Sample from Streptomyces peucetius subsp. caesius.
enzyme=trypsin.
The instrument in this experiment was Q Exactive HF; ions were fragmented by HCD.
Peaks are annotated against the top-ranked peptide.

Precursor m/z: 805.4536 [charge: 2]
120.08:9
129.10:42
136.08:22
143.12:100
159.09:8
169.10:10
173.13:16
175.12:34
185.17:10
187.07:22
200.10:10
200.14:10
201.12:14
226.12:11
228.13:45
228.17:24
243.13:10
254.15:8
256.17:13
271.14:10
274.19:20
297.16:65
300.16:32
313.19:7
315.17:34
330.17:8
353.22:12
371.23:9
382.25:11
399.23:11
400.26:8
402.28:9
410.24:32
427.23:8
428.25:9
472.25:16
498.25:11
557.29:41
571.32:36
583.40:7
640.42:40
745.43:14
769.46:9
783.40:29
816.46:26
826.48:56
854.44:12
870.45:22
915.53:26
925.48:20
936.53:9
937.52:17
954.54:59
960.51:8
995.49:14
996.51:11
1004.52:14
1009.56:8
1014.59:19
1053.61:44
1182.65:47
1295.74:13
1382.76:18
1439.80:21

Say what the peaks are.
y1 +R (175.12), y2 +V (274.19), y5 +PLV (583.40), y6 +G (640.42), y7 +E (769.46), y8 +G (826.48), y9 +Q (954.54), y10 +V (1053.61), y11 +E (1182.65), y12 +I (1295.74), y13 +S (1382.76), y14 +G (1439.80), b2 +(+57.02)-IG (228.13), b3 +S (315.17), b4 +I (428.25), b5 +E (557.29), y9-H2O (936.53), y9-NH3 (937.52), b3-H2O (297.16), b4-H2O (410.24), a1 (143.12), a2 (200.14), a4 (400.26), internal-SI-CO (173.13), internal-GE (187.07), internal-SI (201.12), internal-IE (243.13), internal-SIE (330.17)

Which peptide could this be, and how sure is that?
  (+57.02)-IGSIEVQGEGPLVVR, probability 85%

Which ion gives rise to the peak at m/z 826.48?
Identity of m/z 826.48: y8 - the last 8 residues (GEGPLVVR), charge 1+.

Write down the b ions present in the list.
b2, b3, b4 and b5.

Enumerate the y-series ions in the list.
y1, y2, y5, y6, y7, y8, y9, y10, y11, y12, y13 and y14.